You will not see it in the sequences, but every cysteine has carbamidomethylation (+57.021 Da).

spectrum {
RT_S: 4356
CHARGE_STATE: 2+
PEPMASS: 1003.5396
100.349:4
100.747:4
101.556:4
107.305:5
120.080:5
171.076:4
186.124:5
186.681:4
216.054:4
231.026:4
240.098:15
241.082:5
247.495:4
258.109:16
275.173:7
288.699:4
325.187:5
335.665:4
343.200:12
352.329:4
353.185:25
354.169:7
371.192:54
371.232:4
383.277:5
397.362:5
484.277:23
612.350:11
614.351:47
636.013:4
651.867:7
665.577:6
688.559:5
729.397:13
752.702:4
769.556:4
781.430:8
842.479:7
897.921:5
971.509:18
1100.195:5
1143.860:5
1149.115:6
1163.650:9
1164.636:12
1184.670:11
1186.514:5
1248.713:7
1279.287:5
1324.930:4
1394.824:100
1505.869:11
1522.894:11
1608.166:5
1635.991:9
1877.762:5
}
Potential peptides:
1. (ac)-QSLLQPLNVEIDPEIQK	firm, 99%
Mods: acetylation on the N-terminus
Formula: C89H148N22O30
Monoisotopic mass: 2005.0732 Da
Precursor error: -4.2 ppm
Bonds covered: 8 of 16
Protein match: Keratin, type II cytoskeletal 1 (KRT1, P04264)
Order not shown by the fragments: Q5-V9, I11-D12, P13-I15, Q16-K17
Peak identities: 171.076 [b1+], 240.098 [b2-H2O+], 241.082 [b2-NH3+], 258.109 [b2+], 275.173 [y2+], 325.187 [internal-PLN], 343.200 [a3+], 353.185 [b3-H2O+], 354.169 [b3-NH3+], 371.192 [b3+], 371.232 [y3-NH3+], 484.277 [b4+], 614.351 [y5+], 971.509 [y8+], 1164.636 [b10+]

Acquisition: Biological source: Homo sapiens. Note that fragmentation was by HCD.